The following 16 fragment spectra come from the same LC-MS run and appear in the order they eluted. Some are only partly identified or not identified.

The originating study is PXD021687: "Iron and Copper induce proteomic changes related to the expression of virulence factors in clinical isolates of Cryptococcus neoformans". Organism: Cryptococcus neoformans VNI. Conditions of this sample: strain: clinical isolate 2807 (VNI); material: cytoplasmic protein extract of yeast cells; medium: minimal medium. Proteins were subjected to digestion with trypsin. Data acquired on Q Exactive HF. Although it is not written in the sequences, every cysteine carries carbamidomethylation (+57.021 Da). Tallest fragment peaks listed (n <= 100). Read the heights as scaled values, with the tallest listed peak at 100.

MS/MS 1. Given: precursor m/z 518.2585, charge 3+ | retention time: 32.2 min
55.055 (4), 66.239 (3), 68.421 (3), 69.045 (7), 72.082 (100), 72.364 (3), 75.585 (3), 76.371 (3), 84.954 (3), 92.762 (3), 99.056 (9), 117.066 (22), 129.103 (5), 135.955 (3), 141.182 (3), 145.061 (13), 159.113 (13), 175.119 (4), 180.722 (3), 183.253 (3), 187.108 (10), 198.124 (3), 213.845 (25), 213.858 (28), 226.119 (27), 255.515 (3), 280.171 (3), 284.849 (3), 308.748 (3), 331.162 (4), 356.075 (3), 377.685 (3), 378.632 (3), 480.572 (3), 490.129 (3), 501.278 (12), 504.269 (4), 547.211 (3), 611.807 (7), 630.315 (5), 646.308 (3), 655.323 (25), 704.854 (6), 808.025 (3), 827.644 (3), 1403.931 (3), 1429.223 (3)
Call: GSVSSETFKEPTQR
Reliability: highly likely
Also possible: -
Neutral mass: 1551.754 Da
What each peak is:
72.082 V immonium
226.119 b3-H2O+
655.323 y11++
117.066 a2+
145.061 b2+
159.113 int SV-CO
501.278 y4+
187.108 int SV
611.807 y10++
704.854 y12++
630.315 y5+
331.162 b4+
175.119 y1+

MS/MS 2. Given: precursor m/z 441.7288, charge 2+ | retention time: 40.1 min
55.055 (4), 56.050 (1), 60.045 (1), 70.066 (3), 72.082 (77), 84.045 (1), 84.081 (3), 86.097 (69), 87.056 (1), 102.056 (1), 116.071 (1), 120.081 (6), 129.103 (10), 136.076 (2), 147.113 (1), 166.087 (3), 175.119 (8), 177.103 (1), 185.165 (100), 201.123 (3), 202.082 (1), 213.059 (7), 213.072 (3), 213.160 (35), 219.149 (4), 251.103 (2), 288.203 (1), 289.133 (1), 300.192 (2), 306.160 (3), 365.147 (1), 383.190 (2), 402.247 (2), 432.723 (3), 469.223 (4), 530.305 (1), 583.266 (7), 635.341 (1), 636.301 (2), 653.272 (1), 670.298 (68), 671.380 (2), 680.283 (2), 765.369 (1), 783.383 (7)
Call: VLSNYMR
Reliability: almost certain
Also possible: -
Neutral mass: 881.443 Da
What each peak is:
185.165 a2+
72.082 V immonium
86.097 L/I immonium
670.298 y5+
213.160 b2+
175.119 y1+
583.266 y4+
783.383 y6+
469.223 y3+
306.160 y2+
201.123 int LS
432.723 parent-H2O++
300.192 b3+
383.190 y6-H2O++
136.076 Y immonium
653.272 y5-NH3+
765.369 y6-H2O+
87.056 N immonium
289.133 y2-NH3+
365.147 int SNY
60.045 S immonium
202.082 int SN

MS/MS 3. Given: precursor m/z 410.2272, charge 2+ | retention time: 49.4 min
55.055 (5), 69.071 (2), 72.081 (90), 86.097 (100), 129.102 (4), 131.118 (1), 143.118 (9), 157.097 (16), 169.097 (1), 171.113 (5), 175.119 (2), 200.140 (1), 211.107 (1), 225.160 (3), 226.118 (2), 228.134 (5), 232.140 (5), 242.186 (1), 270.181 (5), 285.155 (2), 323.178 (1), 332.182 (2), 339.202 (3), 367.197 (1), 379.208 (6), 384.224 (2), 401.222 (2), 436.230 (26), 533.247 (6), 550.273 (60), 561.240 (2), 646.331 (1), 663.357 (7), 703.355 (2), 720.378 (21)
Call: VGINGFGR
Reliability: almost certain
Also possible: -
Neutral mass: 818.440 Da
What each peak is:
86.097 L/I immonium
72.081 V immonium
550.273 y5+
436.230 y4+
720.378 y7+
157.097 b2+
143.118 int GI-CO
663.357 y6+
533.247 y5-NH3+
379.208 y3+
232.140 y2+
270.181 b3+
228.134 int IN
171.113 int GI
129.102 a2+
332.182 y6++
175.119 y1+
285.155 int GIN
703.355 y7-NH3+
401.222 parent-H2O++
384.224 b4+
242.186 a3+
367.197 b4-NH3+
646.331 y6-NH3+
200.140 int IN-CO

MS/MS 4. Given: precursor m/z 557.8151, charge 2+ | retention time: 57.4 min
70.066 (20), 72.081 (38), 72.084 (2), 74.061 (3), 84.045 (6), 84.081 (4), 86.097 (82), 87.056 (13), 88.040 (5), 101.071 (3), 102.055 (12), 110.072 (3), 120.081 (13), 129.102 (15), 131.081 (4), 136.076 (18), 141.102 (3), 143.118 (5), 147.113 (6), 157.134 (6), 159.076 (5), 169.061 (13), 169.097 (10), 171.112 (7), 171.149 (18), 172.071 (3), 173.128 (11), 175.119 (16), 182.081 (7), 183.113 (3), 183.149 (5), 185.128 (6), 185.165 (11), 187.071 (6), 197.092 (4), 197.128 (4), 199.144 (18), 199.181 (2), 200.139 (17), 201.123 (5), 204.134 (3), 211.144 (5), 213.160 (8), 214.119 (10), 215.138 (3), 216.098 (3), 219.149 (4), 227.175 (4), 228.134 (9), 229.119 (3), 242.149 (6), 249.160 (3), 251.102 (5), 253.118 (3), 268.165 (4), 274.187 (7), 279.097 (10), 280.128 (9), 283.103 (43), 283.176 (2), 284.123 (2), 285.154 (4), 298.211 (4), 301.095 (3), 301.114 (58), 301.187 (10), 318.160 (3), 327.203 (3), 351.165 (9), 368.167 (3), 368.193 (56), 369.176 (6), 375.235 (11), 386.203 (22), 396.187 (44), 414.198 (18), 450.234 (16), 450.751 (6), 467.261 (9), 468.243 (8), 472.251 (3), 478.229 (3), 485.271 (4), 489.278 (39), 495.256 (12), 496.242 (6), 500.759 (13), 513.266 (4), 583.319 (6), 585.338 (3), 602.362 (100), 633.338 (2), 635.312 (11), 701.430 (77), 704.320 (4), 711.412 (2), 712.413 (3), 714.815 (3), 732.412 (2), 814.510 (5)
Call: EGNIVLNTVR
Reliability: almost certain
Also possible: -
Neutral mass: 1113.616 Da
What each peak is:
602.362 y5+
86.097 L/I immonium
701.430 y6+
301.114 b3+
396.187 b4-H2O+
283.103 b3-H2O+
489.278 y4+
72.081 V immonium
386.203 a4+
414.198 b4+
200.139 int NI-CO
175.119 y1+
87.056 N immonium
169.061 b2-H2O+
102.055 a1+
495.256 b5-H2O+
375.235 y3+
173.128 int TV-CO
185.165 int IV-CO
228.134 int NI
213.160 int IV
274.187 y2+
84.045 E-H2O immonium
187.071 b2+
496.242 b5-NH3+
201.123 int TV
814.510 y7+
159.076 a2+
485.271 a5+
513.266 b5+
285.154 int GNI
74.061 T immonium
585.338 y5-NH3+
172.071 int GN
472.251 y4-NH3+
327.203 int NIV
216.098 int NT
183.113 int TV-H2O

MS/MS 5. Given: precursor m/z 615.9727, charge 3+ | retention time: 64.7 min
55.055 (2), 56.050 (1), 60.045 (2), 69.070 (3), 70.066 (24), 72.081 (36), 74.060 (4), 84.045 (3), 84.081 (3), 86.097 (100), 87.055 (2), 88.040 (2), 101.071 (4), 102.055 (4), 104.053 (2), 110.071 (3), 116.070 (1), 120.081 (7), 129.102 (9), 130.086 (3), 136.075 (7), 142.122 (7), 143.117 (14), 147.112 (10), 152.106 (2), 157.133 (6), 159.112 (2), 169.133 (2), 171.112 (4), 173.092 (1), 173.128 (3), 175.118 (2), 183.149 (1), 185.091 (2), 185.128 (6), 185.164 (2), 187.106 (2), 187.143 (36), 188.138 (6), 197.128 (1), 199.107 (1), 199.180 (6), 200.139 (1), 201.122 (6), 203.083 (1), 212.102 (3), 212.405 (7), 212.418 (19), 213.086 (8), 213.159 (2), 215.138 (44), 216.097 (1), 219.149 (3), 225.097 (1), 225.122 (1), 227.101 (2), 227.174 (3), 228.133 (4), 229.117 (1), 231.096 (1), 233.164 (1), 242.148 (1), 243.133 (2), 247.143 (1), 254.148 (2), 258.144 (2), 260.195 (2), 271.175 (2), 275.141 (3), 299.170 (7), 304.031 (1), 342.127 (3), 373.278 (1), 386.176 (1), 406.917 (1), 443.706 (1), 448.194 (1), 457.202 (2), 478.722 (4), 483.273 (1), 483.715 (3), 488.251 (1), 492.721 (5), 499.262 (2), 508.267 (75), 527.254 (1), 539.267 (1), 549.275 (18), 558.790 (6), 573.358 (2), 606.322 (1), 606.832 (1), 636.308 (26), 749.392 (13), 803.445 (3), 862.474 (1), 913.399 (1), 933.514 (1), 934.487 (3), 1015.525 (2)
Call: GDGRPDESVAIISPNYR
Reliability: highly likely
Also possible: -
Neutral mass: 1844.896 Da
What each peak is:
86.097 L/I immonium
72.081 V immonium
636.308 y5+
70.066 P immonium
549.275 y4+
749.392 y6+
136.075 Y immonium
492.721 b10++
102.055 E immonium
84.045 E-H2O immonium
342.127 int PDE
275.141 y4++
483.715 b10-H2O++
457.202 b9++
175.118 y1+
258.144 int SVA
60.045 S immonium
88.040 D immonium
87.055 N immonium
448.194 b9-H2O++
862.474 y7+
386.176 b4+
933.514 y8+
913.399 b9+

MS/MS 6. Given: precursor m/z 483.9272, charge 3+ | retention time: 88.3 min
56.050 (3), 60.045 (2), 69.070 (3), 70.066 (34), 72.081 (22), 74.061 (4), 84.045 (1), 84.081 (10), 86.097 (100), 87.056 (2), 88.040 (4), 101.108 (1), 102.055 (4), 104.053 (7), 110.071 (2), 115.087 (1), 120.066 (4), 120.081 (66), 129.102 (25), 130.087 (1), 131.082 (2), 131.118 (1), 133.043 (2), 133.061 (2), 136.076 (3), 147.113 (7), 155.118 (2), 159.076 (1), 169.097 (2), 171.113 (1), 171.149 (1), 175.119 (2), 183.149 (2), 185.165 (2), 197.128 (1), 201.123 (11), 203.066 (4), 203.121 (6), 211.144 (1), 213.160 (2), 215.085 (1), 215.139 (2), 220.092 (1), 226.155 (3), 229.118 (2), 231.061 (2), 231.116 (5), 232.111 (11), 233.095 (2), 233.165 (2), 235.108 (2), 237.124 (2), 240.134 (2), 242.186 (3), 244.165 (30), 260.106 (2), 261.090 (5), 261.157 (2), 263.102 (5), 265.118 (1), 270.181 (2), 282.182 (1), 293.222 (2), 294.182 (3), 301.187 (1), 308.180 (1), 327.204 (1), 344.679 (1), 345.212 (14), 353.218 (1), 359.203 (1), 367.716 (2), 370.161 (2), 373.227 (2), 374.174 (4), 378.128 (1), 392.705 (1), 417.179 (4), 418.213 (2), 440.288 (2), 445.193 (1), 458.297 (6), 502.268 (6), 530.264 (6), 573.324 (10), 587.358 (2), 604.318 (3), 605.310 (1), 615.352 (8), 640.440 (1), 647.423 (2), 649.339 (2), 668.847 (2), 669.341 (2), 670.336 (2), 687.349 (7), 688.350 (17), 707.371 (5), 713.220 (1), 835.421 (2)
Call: IKMELFDDITPK
Reliability: almost certain
Also possible: -
Neutral mass: 1448.760 Da
What each peak is:
86.097 L/I immonium
120.081 F immonium
70.066 P immonium
244.165 y2+
129.102 y1-H2O+
688.350 y6+
345.212 y3+
201.123 int DI-CO
573.324 y5+
84.081 K-NH3 immonium
615.352 b5+
104.053 M immonium
147.113 y1+
458.297 y4+
502.268 b4+
261.090 int ME
263.102 int FD
102.055 E immonium
374.174 int MEL
88.040 D immonium
74.061 y1++
203.066 int DD-CO
226.155 y2-H2O+
242.186 b2+
231.061 int DD
233.095 int ME-CO
418.213 y7++
670.336 y6-H2O+
215.139 int IT
440.288 y4-H2O+
587.358 a5+
229.118 int DI
668.847 y11++
835.421 y7+
373.227 b3+
235.108 int FD-CO
327.204 y3-H2O+
130.087 y1-NH3+
84.045 E-H2O immonium
197.128 int IT-H2O
445.193 int DDIT
344.679 y6++
308.180 b5++
378.128 int FDD
101.108 K immonium

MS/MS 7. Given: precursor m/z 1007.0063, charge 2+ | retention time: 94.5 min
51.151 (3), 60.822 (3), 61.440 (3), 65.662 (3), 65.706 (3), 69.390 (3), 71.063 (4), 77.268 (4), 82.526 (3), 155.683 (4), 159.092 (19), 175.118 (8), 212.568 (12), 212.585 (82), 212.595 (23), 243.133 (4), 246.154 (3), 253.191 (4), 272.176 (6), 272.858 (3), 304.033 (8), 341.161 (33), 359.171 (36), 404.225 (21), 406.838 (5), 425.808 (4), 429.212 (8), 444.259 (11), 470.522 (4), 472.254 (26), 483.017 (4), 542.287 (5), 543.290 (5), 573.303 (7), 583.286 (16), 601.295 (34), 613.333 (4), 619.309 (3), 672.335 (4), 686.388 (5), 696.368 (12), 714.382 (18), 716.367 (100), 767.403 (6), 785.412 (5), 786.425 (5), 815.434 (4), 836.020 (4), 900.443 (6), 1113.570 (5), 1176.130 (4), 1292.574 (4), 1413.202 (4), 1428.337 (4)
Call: ATWIELADPNSVPSQGTAR
Reliability: almost certain
Also possible: -
Neutral mass: 2011.998 Da
What each peak is:
716.367 y7+
359.171 b3+
601.295 b5+
341.161 b3-H2O+
472.254 b4+
404.225 y4+
159.092 W immonium
714.382 b6+
583.286 b5-H2O+
696.368 b6-H2O+
444.259 a4+
175.118 y1+
429.212 int WIE
573.303 a5+
767.403 b7-H2O+
900.443 b8+
686.388 a6+
1113.570 y11+
785.412 b7+
815.434 y8+
243.133 int IE
619.309 y6+
246.154 y2+

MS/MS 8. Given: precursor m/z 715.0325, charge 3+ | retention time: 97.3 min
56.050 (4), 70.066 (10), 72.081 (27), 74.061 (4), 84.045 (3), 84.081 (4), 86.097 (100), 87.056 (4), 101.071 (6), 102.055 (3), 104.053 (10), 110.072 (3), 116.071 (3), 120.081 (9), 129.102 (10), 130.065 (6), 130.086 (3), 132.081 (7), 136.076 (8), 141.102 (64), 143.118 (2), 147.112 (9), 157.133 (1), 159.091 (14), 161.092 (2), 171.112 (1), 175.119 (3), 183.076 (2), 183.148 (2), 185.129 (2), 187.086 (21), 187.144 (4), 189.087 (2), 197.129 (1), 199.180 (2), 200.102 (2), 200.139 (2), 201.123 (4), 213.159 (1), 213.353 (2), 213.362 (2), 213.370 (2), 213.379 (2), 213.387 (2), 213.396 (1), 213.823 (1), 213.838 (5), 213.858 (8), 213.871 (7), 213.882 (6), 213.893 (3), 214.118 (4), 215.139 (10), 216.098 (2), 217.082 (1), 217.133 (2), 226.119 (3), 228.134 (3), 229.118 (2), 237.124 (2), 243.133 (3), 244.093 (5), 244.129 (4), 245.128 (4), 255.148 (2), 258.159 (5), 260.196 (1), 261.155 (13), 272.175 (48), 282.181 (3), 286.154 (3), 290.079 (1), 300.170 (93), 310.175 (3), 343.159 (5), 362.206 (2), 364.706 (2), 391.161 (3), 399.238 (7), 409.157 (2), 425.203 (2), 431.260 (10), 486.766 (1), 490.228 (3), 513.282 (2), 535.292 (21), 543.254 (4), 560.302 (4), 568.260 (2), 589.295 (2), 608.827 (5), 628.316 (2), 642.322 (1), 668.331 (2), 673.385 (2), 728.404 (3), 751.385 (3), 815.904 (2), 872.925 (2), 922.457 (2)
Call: LWVNEFVTHNETLEGINK
Reliability: almost certain
Also possible: -
Neutral mass: 2142.076 Da
What each peak is:
86.097 L/I immonium
300.170 b2+
272.175 a2+
72.081 V immonium
159.091 W immonium
261.155 y2+
129.102 y1-H2O+
431.260 y4+
215.139 int TL
120.081 F immonium
147.112 y1+
399.238 b3+
244.093 int NE
258.159 int WV-CO
343.159 int VNE
187.144 int TL-CO
214.118 int VN
560.302 y5+
84.081 K-NH3 immonium
201.123 int VT
87.056 N immonium
244.129 y2-NH3+
74.061 y1++
391.161 int NEF
102.055 E immonium
490.228 int VNEF
751.385 y13++
84.045 E-H2O immonium
228.134 int IN
130.086 y1-NH3+
110.072 H immonium
243.133 int LE
286.154 int WV
216.098 int NE-CO
872.925 y15++
513.282 b4+
922.457 y16++
628.316 y11++
200.139 int IN-CO
815.904 y14++
143.118 int GI-CO
673.385 y6+
171.112 int GI
197.129 int TL-H2O
642.322 b5+

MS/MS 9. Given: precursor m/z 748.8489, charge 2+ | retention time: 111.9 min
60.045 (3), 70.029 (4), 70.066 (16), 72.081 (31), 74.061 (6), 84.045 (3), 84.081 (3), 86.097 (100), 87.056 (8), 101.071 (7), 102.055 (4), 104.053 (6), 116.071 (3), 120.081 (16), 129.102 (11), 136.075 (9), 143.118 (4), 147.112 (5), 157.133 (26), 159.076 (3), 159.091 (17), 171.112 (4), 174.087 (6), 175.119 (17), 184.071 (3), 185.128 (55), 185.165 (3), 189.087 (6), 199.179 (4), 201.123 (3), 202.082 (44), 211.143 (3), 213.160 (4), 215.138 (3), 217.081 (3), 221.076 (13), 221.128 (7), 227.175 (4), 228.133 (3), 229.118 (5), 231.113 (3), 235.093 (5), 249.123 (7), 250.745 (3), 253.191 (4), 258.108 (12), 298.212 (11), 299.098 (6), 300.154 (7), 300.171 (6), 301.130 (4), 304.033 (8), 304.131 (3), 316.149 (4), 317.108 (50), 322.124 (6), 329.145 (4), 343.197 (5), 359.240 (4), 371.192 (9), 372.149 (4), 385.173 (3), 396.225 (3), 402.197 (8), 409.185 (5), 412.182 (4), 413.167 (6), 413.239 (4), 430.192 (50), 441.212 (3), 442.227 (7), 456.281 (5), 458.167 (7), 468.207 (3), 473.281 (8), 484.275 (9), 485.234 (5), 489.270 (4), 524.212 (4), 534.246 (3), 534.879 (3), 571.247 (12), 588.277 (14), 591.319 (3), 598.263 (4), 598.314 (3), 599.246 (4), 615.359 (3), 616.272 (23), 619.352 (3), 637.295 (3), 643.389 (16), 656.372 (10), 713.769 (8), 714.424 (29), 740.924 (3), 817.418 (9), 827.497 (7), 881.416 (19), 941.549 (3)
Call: NSDLWPFLDSM(+15.99)R
Reliability: almost certain
Also possible: -
Neutral mass: 1495.683 Da
What each peak is:
86.097 L/I immonium
317.108 b3+
430.192 b4+
202.082 b2+
616.272 b5+
881.416 y7+
175.119 y1+
159.091 W immonium
120.081 F immonium
70.066 P immonium
588.277 a5+
817.418 y7-CH4SO+
402.197 a4+
87.056 a1+
299.098 b3-H2O+
300.171 int LW
413.167 b4-NH3+
104.053 M immonium
174.087 a2+
409.185 y3+
229.118 int DL
412.182 b4-H2O+
316.149 int SDL
524.212 y4+
598.263 b5-H2O+
599.246 b5-NH3+
184.071 b2-H2O+
60.045 S immonium
441.212 y7++
534.246 y8++
637.295 y5+
201.123 int DL-CO

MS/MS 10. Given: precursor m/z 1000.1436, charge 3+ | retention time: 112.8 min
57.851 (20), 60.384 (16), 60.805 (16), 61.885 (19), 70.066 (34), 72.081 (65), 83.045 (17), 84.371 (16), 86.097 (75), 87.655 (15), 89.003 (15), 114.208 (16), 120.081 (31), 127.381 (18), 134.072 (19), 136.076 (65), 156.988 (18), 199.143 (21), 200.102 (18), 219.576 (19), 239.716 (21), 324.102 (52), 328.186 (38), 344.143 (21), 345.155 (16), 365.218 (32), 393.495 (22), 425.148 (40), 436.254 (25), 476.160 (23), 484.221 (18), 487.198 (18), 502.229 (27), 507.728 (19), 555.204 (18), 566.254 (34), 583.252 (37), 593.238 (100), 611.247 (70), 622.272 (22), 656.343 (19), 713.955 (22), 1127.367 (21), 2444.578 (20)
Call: YCTSVPPAVAAGFIQAAYPGDSAENQASR
Reliability: about even
Also possible: -
Neutral mass: 2997.409 Da
What each peak is:
593.238 b5-H2O+
86.097 L/I immonium
611.247 b5+
72.081 V immonium
136.076 Y immonium
324.102 b2+
425.148 b3+
583.252 a5+
70.066 P immonium
566.254 y11++
365.218 int VPPA
120.081 F immonium
436.254 int PPAVA
200.102 int QA

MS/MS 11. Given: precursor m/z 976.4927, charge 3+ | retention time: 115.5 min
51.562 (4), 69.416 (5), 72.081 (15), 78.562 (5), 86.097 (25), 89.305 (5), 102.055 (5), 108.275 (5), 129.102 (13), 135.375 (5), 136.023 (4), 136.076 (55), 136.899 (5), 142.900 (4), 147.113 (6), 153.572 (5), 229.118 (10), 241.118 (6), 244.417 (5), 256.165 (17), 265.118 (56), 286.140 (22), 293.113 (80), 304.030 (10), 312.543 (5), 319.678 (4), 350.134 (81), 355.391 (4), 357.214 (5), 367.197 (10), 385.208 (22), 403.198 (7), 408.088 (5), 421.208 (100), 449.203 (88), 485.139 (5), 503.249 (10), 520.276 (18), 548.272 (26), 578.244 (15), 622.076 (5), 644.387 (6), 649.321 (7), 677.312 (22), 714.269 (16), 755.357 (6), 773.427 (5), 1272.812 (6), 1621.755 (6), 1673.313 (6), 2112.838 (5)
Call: YEGVVEPTGELQLIEPLGDDEPRPFK
Reliability: highly likely
Also possible: -
Neutral mass: 2926.456 Da
What each peak is:
421.208 a4+
449.203 b4+
350.134 b3+
293.113 b2+
265.118 a2+
136.076 Y immonium
548.272 b5+
86.097 L/I immonium
385.208 int EGVV
286.140 int EGV
677.312 b6+
520.276 a5+
256.165 int GVV
72.081 V immonium
129.102 y1-H2O+
229.118 int VE
649.321 a6+
147.113 y1+
644.387 y5+
102.055 E immonium
773.427 y6+

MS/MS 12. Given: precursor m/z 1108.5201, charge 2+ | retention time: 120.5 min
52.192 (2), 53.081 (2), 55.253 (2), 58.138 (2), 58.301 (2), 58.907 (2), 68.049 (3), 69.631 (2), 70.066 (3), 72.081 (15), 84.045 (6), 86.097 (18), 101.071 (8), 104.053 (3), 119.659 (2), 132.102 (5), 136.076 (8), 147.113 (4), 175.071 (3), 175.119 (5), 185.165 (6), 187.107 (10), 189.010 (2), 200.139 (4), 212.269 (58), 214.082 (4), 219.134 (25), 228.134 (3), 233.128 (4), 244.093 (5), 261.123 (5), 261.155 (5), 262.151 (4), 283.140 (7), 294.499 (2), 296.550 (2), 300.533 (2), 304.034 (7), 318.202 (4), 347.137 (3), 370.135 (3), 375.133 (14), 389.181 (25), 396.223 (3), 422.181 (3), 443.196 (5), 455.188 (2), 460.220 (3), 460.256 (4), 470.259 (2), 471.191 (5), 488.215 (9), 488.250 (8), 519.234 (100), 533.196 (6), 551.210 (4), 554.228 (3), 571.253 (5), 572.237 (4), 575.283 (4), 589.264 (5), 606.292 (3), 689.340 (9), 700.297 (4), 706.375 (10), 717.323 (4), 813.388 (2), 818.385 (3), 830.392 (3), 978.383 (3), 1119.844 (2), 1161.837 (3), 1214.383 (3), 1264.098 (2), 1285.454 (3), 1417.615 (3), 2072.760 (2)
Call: QDMLTQILDNPEEGLPCSR
Reliability: almost certain
Also possible: -
Neutral mass: 2215.026 Da
What each peak is:
519.234 y4+
86.097 L/I immonium
375.133 b3+
488.215 b4+
689.340 y6+
101.071 a1+
84.045 E-H2O immonium
589.264 b5+
244.093 b2+
571.253 b5-H2O+
175.119 y1+
471.191 b4-NH3+
700.297 b6-NH3+
572.237 b5-NH3+
262.151 y2+
717.323 b6+
422.181 y3+
460.220 a4+
70.066 P immonium
818.385 y7+
104.053 M immonium
347.137 a3+
470.259 int QILD

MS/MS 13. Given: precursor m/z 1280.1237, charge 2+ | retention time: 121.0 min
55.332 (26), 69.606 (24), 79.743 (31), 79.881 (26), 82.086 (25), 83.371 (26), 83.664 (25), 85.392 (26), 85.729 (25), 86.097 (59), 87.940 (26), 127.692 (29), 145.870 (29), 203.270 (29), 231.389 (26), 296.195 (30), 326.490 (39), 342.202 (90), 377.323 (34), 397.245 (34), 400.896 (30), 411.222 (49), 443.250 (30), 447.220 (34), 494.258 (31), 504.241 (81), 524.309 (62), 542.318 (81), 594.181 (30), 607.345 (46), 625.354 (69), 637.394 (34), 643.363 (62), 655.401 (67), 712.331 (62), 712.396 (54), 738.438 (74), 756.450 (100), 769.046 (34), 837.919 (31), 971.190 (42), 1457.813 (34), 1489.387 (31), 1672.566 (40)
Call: LLDLSLTPGAGVGGEGTEAWMGGGGEK
Reliability: about even
Also possible: -
Neutral mass: 2558.233 Da
What each peak is:
756.450 b7+
342.202 b3+
504.241 y6+
542.318 b5+
738.438 b7-H2O+
655.401 b6+
524.309 b5-H2O+
86.097 L/I immonium
447.220 y5+
637.394 b6-H2O+

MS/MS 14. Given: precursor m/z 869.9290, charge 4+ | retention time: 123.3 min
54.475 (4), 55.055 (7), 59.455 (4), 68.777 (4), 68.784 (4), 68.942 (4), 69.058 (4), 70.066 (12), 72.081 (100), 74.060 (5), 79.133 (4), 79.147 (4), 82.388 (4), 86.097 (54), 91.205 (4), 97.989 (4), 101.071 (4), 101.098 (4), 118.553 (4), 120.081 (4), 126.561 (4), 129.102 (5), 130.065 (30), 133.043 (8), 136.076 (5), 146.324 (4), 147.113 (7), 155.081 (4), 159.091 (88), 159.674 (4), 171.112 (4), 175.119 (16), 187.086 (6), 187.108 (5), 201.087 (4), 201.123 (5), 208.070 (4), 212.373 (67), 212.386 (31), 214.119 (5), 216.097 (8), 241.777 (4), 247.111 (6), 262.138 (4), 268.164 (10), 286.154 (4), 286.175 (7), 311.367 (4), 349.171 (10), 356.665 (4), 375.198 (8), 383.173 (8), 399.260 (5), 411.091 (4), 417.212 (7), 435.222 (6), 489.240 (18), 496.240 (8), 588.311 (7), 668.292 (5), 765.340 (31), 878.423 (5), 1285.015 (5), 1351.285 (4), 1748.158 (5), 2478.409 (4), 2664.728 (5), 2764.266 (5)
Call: EAYM(+15.99)HLKPIGVLGNATQWVVNTCLPGDFSDK
Reliability: highly likely
Also possible: -
Neutral mass: 3475.687 Da
What each peak is:
72.081 V immonium
159.091 W immonium
86.097 L/I immonium
765.340 y7+
70.066 P immonium
349.171 y3+
268.164 int PIG
383.173 y7++
216.097 int NT
133.043 C(cam) immonium
496.240 y4+
147.113 y1+
129.102 y1-H2O+
668.292 y6+
136.076 Y immonium
74.060 y1++
878.423 y8+
214.119 int VN
286.154 int WV
120.081 F immonium
262.138 y2+
171.112 int IG
201.087 b2+
101.071 Q immonium
155.081 int PG

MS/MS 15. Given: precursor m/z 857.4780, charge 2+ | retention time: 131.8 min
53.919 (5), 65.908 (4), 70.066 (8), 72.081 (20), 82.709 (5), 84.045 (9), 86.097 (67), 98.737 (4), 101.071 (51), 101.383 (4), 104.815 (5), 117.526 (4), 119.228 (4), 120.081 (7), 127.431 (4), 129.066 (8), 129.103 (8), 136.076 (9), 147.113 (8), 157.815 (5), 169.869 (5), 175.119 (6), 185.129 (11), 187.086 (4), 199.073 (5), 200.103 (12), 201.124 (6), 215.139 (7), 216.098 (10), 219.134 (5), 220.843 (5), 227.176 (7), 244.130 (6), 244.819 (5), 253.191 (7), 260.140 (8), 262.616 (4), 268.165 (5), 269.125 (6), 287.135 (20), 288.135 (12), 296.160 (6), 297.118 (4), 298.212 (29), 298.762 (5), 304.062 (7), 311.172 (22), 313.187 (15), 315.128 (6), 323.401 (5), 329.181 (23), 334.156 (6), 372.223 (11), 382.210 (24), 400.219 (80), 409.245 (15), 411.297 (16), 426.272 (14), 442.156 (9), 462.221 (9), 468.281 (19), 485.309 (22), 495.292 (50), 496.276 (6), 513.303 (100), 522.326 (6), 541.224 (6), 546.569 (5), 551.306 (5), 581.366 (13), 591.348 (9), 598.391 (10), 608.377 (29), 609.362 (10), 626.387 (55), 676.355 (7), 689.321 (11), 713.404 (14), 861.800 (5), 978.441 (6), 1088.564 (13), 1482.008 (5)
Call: LSQALLPAIMTLAEDK
Reliability: almost certain
Also possible: -
Neutral mass: 1712.941 Da
What each peak is:
513.303 b5+
400.219 b4+
86.097 L/I immonium
626.387 b6+
101.071 Q immonium
495.292 b5-H2O+
608.377 b6-H2O+
298.212 int ALL
382.210 b4-H2O+
329.181 b3+
485.309 a5+
311.172 b3-H2O+
287.135 int SQA
313.187 int QAL
426.272 int QALL
1088.564 y10+
200.103 int QA
372.223 a4+
185.129 int AL
216.098 int SQ
609.362 b6-NH3+
598.391 a6+
462.221 y4+
84.045 E-H2O immonium
129.103 y1-H2O+
147.113 y1+
70.066 P immonium
215.139 int TL
676.355 y6+
227.176 int LL
269.125 int SQA-H2O
201.124 b2+
496.276 b5-NH3+
244.130 y2-H2O+

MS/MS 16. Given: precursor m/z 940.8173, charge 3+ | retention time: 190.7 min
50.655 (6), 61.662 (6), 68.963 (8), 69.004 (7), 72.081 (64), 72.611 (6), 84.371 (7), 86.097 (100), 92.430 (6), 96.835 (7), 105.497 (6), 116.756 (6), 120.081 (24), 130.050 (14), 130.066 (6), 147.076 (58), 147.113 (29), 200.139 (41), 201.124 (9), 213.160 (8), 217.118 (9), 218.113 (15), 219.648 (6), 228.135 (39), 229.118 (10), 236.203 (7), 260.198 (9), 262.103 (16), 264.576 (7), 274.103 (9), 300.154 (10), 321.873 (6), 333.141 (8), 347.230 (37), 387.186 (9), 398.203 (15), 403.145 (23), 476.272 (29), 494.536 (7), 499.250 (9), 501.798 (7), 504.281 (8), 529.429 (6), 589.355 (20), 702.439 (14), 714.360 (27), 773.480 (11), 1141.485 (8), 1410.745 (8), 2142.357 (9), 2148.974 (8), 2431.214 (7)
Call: NISTTTDSSQAVESADLVVEAIIESIK
Reliability: highly likely
Also possible: -
Neutral mass: 2819.430 Da
What each peak is:
86.097 L/I immonium
72.081 V immonium
200.139 a2+
228.135 b2+
347.230 y3+
476.272 y4+
147.113 y1+
403.145 int ESAD
589.355 y5+
398.203 b4-H2O+
702.439 y6+
773.480 y7+
229.118 int VE
300.154 int AVE
499.250 b5-H2O+
387.186 int AVES
274.103 int SAD
260.198 y2+
201.124 int IS
213.160 int LV